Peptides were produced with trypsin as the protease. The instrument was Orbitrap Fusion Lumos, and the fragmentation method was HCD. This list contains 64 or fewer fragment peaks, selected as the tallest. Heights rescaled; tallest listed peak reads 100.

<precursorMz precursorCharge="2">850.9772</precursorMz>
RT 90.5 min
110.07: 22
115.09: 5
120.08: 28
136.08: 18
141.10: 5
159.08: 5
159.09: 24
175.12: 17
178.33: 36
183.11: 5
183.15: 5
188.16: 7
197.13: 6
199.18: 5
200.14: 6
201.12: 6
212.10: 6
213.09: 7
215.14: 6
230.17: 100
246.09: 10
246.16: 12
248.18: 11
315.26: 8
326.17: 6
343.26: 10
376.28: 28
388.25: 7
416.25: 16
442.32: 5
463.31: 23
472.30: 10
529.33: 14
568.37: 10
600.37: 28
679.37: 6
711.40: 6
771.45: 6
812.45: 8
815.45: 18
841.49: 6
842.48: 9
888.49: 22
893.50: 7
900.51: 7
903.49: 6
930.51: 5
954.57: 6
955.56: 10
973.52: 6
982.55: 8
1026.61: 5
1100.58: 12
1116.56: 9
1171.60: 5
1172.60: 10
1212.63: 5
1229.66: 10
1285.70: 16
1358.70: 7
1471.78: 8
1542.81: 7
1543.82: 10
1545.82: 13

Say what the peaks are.
175.12: y1 +R; 930.51: y9; 1116.56: y11 +GE; 1229.66: y12 +L; 1358.70: y13 +E; 343.26: b1 +[TMT6plex]-L; 472.30: b2 +E; 771.45: b5 +LGE; 842.48: b6 +A; 955.56: b7 +L; 1026.61: b8 +A; 1212.63: y12-17; 315.26: a1; 159.09: immonium W; 230.17: intact tag

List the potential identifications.
- [TMT6plex]-LELGEALALGSGWR (0.99)

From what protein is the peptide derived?
U8 snoRNA-decapping enzyme (NUDT16, Q96DE0), residues 7 to 20.

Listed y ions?
y1, y9, y11, y12 and y13.

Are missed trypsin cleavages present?
None present.